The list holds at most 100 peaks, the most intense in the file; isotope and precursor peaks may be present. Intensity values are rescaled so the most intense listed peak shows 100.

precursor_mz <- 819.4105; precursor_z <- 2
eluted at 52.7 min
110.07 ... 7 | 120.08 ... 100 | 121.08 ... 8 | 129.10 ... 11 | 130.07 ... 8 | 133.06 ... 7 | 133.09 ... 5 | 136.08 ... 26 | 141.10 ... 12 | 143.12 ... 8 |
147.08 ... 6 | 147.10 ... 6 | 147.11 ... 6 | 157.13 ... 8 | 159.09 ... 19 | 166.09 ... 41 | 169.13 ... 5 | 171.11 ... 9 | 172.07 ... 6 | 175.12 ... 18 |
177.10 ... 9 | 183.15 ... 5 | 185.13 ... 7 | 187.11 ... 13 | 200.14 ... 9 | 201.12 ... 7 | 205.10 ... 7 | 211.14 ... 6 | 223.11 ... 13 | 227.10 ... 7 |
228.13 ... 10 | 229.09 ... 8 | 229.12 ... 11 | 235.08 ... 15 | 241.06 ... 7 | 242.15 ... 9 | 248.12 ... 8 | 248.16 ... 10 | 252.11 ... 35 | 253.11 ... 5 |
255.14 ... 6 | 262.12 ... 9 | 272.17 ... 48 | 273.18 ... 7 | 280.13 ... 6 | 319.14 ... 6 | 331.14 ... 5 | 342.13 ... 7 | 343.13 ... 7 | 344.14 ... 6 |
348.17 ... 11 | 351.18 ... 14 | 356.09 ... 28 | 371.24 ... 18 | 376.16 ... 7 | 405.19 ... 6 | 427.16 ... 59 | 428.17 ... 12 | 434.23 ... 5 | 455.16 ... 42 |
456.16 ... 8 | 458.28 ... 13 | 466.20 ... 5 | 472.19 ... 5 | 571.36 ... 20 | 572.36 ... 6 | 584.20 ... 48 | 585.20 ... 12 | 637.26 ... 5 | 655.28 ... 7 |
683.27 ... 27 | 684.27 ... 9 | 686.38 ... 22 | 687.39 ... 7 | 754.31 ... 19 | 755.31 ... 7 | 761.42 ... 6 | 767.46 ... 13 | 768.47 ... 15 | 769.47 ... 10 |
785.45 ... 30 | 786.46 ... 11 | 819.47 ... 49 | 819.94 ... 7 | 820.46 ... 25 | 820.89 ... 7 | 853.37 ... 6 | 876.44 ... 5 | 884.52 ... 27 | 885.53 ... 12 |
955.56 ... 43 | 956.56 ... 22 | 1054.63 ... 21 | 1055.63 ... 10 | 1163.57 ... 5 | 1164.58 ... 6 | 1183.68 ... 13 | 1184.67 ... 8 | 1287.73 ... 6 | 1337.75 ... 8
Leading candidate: C[Pyro-carbamidomethyl]PDVEVAVVDISVPR
ID confidence: 0.75
Observed mass: 1636.806 Da
Fragment ions: 175.12 = y_1+, 241.06 = b_2+, 255.14 = y_2-NH3+, 272.17 = y_2+, 273.18 = y_2+ 13C, 356.09 = b_3+, 371.24 = y_3+, 427.16 = a_4+, 428.17 = a_4+ 13C, 455.16 = b_4+, 458.28 = y_4+, 571.36 = y_5+, 572.36 = y_5+ 13C, 584.20 = b_5+, 585.20 = b_5+ 13C, 655.28 = a_6+, 683.27 = b_6+, 684.27 = b_6+ 13C, 686.38 = y_6+, 687.39 = y_6+ 13C, 754.31 = b_7+, 755.31 = b_7+ 13C, 785.45 = y_7+, 853.37 = b_8+, 884.52 = y_8+, 885.53 = y_8+ 13C, 955.56 = y_9+, 956.56 = y_9+ 13C, 1054.63 = y_10+, 1055.63 = y_10+ 13C, 1183.68 = y_11+

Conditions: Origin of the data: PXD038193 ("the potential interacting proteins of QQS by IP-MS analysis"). Organism(s): Arabidopsis thaliana. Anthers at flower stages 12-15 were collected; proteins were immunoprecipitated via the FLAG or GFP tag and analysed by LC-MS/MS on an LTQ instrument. Sample conditions: material: anthers; time: flower stage 12-15; genotype: wild type; extract: anti-FLAG immunoprecipitation. Proteins were subjected to digestion with trypsin. Acquisition details: instrument LTQ, fragmentation HCD.